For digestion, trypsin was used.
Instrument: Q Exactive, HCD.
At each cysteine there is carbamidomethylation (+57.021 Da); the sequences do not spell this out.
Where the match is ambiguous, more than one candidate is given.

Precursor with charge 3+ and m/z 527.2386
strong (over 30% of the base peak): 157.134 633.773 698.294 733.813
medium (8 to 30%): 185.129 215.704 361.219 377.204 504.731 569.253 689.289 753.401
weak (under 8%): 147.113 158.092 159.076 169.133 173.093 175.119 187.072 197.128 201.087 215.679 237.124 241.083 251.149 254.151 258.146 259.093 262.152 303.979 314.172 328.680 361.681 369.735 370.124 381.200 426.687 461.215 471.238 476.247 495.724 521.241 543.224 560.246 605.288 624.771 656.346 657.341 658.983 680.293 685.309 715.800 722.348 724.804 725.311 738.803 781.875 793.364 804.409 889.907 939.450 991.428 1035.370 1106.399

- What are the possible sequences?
  #1 LAEEESCREDVSR (prob. 99%)

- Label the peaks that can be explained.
  175.119 -> y1; 262.152 -> y2; 361.219 -> y3; 476.247 -> y4; 605.288 -> y5; 381.200 -> y6++; 461.215 -> y7++; 504.731 -> y8++; 569.253 -> y9++; 633.773 -> y10++; 698.294 -> y11++; 733.813 -> y12++; 185.129 -> b2; 314.172 -> b3; 158.092 -> y1-NH3; 991.428 -> y8-NH3; 495.724 -> y8-H2O++; 560.246 -> y9-H2O++; 624.771 -> y10-H2O++; 689.289 -> y11-H2O++; 724.804 -> y12-H2O++; 157.134 -> a2; 521.241 -> prec-H2O+++; 173.093 -> internal AE-CO; 201.087 -> internal AE; 241.083 -> internal EE-H2O; 259.093 -> internal EE; 725.311 -> y12-H2O++ iso1